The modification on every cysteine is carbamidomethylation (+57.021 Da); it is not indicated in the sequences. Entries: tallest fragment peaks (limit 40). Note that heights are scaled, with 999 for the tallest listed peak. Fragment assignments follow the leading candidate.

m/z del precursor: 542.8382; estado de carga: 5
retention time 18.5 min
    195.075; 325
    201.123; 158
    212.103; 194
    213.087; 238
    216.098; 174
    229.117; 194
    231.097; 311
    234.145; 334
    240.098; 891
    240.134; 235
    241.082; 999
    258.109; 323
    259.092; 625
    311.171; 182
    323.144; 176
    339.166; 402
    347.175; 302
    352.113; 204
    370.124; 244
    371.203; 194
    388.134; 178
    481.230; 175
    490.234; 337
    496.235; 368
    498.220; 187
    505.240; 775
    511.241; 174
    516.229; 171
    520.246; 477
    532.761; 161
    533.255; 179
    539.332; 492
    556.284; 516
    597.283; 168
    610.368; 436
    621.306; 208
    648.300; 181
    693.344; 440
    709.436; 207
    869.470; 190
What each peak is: y2 234.145, y3 371.203, y5 556.284, y6 693.344, y6++ 347.175, y9++ 532.761, y10++ 597.283, b2 258.109, b2-H2O 240.098, b2-NH3 241.082, b3-H2O 339.166, internal HGQ 323.144, internal EEE-H2O 370.124, internal EEE 388.134, internal EEKE 516.229
Potential peptides:
1. EQVEEKEEEEEEEEEIHGQHSK | fairly high
Monoisotopic mass: 2709.1526 Da
Error: +0.8 ppm
Share of listed intensity explained: 43%
Cleavages seen: 7 of 21
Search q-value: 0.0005
Measured neutral mass: 2709.155 Da
Stretches of unproven order: E1-Q2, V3-E12, E14-I16, G18-Q19, S21-K22

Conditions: The proteins underwent trypsin digestion. Precursor fragmentation: HCD.